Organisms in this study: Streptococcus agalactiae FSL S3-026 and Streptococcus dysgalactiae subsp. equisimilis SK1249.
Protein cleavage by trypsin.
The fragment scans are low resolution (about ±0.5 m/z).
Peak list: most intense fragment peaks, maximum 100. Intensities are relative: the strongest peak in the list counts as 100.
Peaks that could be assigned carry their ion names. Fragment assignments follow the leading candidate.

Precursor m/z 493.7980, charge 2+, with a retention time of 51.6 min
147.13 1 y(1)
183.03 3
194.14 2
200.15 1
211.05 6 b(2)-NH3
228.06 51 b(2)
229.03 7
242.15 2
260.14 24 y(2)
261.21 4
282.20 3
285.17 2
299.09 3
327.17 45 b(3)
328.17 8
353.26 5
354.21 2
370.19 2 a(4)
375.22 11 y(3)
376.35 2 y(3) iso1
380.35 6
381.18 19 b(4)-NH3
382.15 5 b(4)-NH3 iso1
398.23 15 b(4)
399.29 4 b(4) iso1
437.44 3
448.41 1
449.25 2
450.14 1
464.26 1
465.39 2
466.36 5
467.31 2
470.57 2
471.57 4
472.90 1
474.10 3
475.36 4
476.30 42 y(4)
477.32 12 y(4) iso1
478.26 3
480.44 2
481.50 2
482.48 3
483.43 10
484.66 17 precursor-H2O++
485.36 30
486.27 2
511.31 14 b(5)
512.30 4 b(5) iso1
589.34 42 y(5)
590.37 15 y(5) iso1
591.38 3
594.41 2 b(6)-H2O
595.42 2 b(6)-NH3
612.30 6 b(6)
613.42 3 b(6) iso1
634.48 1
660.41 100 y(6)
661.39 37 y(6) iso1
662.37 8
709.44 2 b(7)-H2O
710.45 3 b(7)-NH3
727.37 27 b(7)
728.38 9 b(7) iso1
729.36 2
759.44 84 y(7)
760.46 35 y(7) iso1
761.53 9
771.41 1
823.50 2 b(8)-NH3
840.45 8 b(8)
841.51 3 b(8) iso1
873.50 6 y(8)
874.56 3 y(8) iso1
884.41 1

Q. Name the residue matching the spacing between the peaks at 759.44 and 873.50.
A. The distance between the peaks is 114.06, which fits the residue mass of asparagine (N), 114.04.

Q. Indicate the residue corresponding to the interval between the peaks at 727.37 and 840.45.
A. For a gap of 113.08, the match is leucine or isoleucine (L/I), with residue mass 113.08.

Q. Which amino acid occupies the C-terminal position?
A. Lysine, symbol K.

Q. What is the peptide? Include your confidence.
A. LNVALTDIK
Probability correct: 0.99